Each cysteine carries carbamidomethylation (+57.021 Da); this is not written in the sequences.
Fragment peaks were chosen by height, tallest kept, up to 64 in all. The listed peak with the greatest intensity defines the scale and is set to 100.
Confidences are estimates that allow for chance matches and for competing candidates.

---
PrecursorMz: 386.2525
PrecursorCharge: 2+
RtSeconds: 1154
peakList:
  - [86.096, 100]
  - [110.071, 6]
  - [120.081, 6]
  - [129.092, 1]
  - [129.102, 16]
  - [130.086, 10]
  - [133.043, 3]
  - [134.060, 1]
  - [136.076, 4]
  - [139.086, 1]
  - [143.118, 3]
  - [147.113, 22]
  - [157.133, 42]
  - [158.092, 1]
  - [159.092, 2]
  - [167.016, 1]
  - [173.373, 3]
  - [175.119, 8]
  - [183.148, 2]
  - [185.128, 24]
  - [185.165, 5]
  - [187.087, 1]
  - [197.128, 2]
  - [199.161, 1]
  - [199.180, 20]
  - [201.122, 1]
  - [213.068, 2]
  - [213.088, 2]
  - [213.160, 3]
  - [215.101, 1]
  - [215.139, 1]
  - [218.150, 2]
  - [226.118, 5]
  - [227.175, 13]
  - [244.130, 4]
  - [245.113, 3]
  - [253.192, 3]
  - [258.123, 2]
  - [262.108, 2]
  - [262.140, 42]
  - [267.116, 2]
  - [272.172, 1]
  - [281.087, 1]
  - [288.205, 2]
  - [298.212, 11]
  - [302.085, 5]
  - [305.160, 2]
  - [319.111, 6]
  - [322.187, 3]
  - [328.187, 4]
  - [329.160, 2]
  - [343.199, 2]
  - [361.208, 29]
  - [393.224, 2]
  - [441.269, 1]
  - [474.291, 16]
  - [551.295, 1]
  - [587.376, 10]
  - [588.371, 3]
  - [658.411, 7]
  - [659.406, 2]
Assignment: LAIVLDK - high; else LAILVDK - very low
The peaks leave doubt about the order of one residue pair.
Formula: C36H66N8O10
Monoisotopic mass: 770.4902 Da
Matched intensity: 66%
Backbone bonds with an ion: 5 of 6
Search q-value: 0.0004
Protein: Uncharacterized protein (A0A8R2D3K8)
Location: 234-240
Taxon: Acyrthosiphon pisum
Precursor neutral mass: 770.490 Da
Fragment matches, assuming the first:
* 86.096 = Imm-L/I
* 129.102 = y1-H2O
* 130.086 = y1-NH3
* 147.113 = y1
* 157.133 = a2
* 185.128 = b2
* 185.165 = IV-CO internal
* 213.160 = IV internal
* 244.130 = y2-H2O
* 245.113 = y2-NH3
* 262.140 = y2
* 298.212 = b3
* 328.187 = VLD internal
* 441.269 = IVLD internal
* 474.291 = y4
* 587.376 = y5
* 658.411 = y6

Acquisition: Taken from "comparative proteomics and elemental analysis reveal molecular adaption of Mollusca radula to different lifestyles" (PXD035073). Source organism: Acyrthosiphon pisum. Experimental condition: material: radula. Digest: trypsin. Instrument: LTQ Orbitrap Velos; fragmentation: HCD.